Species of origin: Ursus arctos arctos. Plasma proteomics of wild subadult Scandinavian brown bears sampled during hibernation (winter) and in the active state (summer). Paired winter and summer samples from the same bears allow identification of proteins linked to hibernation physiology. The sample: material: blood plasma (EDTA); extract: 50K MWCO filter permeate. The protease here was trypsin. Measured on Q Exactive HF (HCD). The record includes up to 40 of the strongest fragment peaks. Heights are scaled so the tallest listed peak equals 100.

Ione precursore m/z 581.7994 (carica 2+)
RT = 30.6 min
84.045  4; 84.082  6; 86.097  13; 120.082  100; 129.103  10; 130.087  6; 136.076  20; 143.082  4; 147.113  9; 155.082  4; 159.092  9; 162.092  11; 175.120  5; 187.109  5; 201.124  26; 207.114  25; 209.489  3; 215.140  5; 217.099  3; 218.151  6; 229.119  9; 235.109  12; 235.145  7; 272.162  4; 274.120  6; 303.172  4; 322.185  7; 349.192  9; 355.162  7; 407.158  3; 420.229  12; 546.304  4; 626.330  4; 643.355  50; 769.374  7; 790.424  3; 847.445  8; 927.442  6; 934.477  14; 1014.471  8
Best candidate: DLSGFPGSLNR (99%)
Calculated monoisotopic mass: 1161.5778 Da
Matched intensity: 55%
Backbone bonds with an ion: 6 of 10
Measured neutral mass: 1161.584 Da
Order not shown by the fragments: D1-L2, G7-N10
What each peak is: 86.097 imm(L/I), 120.082 imm(F), 155.082 int. PG, 175.120 y_1, 201.124 a_2, 229.119 b_2, 322.185 y_6²⁺, 355.162 b_4-H2O, 546.304 y_5, 626.330 y_6-NH3, 643.355 y_6, 790.424 y_7, 847.445 y_8, 934.477 y_9